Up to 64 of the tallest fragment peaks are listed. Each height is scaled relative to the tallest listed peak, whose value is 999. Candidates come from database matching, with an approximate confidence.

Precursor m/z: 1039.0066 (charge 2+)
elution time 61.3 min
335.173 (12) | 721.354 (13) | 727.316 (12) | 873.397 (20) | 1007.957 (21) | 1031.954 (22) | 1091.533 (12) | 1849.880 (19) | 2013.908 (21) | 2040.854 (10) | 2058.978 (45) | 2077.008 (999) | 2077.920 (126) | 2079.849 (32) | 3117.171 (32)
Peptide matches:
1. LNTDTAEQLQELKEEMGK (high)
Molecular formula: C86H145N23O34S
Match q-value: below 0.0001
Measured neutral mass: 2075.999 Da
Order not shown by the fragments: L1-N2, T3-Q8, Q10-L12, K13-E15, M16-K18
What each peak is: 335.173 = y3, 721.354 = y6, 727.316 = b7-H2O, 873.397 = b8, 1091.533 = y9, 1849.880 = y16, 2077.008 = prec

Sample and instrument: Digestion enzyme: trypsin. Mass spectrometer used: timsTOF Pro.